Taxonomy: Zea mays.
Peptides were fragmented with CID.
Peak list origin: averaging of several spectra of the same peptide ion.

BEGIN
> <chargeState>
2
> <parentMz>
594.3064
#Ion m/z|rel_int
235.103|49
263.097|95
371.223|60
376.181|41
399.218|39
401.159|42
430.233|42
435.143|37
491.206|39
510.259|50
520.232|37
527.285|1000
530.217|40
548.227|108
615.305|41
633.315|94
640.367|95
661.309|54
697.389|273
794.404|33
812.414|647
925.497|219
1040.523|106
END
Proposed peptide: FDLN(deam)GIPSAPR
ID confidence: 99%
Close rivals: none
Mods: deamidation on N4
Calculated monoisotopic mass: 1186.5982 Da
Explained intensity: 96%
Bonds covered: 7 of 10
From protein: Luminal-binding protein 3 (BIPE3, O24581)
Protein positions: 488-498
Organism: Zea mays
Labelled peaks: 235.10 [a2] | 263.10 [b2] | 376.18 [b3] | 399.22 [internal LN(deam)GI] | 401.16 [internal DLN(deam)G] | 430.23 [y4] | 491.21 [b4] | 510.26 [y5-NH3] | 520.23 [a5] | 527.29 [y5] | 530.22 [b5-H2O] | 548.23 [b5] | 633.32 [a6] | 640.37 [y6] | 661.31 [b6] | 697.39 [y7] | 794.40 [y8-H2O] | 812.41 [y8] | 925.50 [y9] | 1040.52 [y10]